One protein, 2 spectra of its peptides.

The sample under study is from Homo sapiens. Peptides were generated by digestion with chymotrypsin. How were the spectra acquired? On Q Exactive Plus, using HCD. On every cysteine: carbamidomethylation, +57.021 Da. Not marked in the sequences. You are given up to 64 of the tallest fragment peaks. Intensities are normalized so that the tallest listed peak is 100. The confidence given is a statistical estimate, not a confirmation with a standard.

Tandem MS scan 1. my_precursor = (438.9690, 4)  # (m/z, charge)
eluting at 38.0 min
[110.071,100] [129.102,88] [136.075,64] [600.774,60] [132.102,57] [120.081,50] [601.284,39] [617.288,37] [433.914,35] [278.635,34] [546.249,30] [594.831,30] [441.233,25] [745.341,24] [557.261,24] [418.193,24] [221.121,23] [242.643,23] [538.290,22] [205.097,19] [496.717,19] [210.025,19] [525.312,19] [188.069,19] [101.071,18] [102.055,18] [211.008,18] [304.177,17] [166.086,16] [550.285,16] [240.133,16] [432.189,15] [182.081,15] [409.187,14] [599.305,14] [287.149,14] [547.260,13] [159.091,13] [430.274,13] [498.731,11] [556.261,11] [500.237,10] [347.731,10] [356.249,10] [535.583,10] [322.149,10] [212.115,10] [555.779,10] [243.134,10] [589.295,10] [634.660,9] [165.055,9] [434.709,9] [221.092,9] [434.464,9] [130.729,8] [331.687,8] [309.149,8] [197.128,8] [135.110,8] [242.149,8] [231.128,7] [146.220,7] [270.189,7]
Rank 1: FRHDSGYEVHHQKL
Conf.: firm, 99%
Marked peaks: 132.102 y1 | 525.312 y4 | 331.687 y5^2 | 555.779 y9^2 | 599.305 y10^2 | 304.177 b2 | 441.233 b3 | 221.121 b3^2 | 556.261 b4 | 278.635 b4^2 | 322.149 b5^2 | 432.189 b7^2 | 496.717 b8^2 | 546.249 b9^2 | 287.149 b2-NH3 | 212.115 b3-H2O^2 | 434.464 parent-H2O^4 | 434.709 parent-NH3^4 | 221.092 int(GY) | 101.071 Q immonium | 102.055 E immonium | 110.071 H immonium | 120.081 F immonium | 136.075 Y immonium

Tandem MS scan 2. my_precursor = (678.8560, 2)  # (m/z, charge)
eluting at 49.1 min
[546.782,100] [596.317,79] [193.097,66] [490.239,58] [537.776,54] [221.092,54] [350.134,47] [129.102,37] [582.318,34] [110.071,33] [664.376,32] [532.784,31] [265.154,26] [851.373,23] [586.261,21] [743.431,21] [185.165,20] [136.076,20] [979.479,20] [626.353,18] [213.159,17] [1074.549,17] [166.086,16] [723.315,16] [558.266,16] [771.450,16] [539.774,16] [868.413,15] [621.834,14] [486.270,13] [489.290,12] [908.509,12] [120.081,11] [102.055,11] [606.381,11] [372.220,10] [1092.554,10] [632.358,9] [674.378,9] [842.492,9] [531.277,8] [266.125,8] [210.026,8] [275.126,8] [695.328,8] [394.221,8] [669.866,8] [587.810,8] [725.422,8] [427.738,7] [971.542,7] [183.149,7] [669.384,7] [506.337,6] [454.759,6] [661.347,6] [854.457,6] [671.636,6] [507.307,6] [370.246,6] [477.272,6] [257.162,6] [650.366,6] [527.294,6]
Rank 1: GYEVHHQKLVF
Conf.: firm, 99%
Marked peaks: 166.086 y1 | 265.154 y2 | 506.337 y4 | 771.450 y6 | 908.509 y7 | 454.759 y7^2 | 221.092 b2 | 350.134 b3 | 586.261 b5 | 723.315 b6 | 851.373 b7 | 979.479 b8 | 490.239 b8^2 | 1092.554 b9 | 546.782 b9^2 | 596.317 b10^2 | 1074.549 b9-H2O | 537.776 b9-H2O^2 | 193.097 a2 | 558.266 a5 | 695.328 a6 | 185.165 int(LV-CO) | 213.159 int(LV) | 257.162 int(QK) | 266.125 int(HQ) | 275.126 int(HH) | 370.246 int(QKL) | 394.221 int(HQK) | 531.277 int(HHQK) | 102.055 E immonium | 110.071 H immonium | 120.081 F immonium | 136.076 Y immonium

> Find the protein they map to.
Amyloid-beta precursor protein (APP, P05067).

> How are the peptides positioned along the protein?
FRHDSGYEVHHQKL (675-688), GYEVHHQKLVF (680-690).

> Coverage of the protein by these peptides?
Out of 770 residues, 16; that is 2%.